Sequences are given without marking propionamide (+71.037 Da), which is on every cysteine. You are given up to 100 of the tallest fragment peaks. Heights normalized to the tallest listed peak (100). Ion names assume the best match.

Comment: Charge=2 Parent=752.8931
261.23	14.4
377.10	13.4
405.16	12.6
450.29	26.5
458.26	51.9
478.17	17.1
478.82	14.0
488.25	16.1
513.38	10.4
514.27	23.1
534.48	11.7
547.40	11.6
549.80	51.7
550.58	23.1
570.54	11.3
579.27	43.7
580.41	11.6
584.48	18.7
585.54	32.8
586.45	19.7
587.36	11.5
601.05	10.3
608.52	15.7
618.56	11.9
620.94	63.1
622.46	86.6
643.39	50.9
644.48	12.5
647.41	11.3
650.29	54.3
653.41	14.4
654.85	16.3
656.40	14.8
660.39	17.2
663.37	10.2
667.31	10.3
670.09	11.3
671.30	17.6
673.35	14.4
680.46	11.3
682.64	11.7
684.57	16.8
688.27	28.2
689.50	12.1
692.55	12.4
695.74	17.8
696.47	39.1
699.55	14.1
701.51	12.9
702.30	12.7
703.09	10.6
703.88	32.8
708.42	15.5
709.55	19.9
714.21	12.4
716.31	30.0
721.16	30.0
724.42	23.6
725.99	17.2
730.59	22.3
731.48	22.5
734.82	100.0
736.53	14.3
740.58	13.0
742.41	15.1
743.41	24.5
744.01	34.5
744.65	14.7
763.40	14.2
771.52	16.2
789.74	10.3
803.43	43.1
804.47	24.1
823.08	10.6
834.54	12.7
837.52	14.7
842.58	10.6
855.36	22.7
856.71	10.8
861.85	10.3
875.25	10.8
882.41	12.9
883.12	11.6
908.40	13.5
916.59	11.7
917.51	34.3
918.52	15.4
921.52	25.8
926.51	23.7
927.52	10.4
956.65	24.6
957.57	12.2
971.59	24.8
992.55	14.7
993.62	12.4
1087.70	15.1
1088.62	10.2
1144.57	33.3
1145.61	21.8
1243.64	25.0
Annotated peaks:
m/z 450.29: y3
m/z 579.27: y4
m/z 650.29: y5
m/z 763.40: y6
m/z 834.54: y7
m/z 921.52: y8
m/z 992.55: y9
m/z 709.55: y13++
m/z 513.38: b5
m/z 584.48: b6
m/z 671.30: b7
m/z 742.41: b8
m/z 926.51: b10
m/z 653.41: b7-H2O
m/z 724.42: b8-H2O
m/z 837.52: b9-H2O
m/z 744.01: p-H2O++
m/z 580.41: y4 13C
m/z 927.52: b10 13C
Proposed sequence: SAQILASALAEM(+15.99)QR
Assignment confidence: high, 99%
Bond coverage: 8 of 13 | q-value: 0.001 | From protein: Matrix metalloproteinase-15 (MMP15, P51511) | Position in protein: 75-88 | Taxon: Homo sapiens | Observed mass: 1503.772 Da

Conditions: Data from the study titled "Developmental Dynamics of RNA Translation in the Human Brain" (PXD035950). Sample origin: Homo sapiens. Recorded for this sample: material: neurons. Protease for the digest: trypsin. Peptides were fragmented with CID and the spectra were recorded on LTQ Orbitrap Velos. Fragment masses are of low resolution, good to about 0.5 m/z.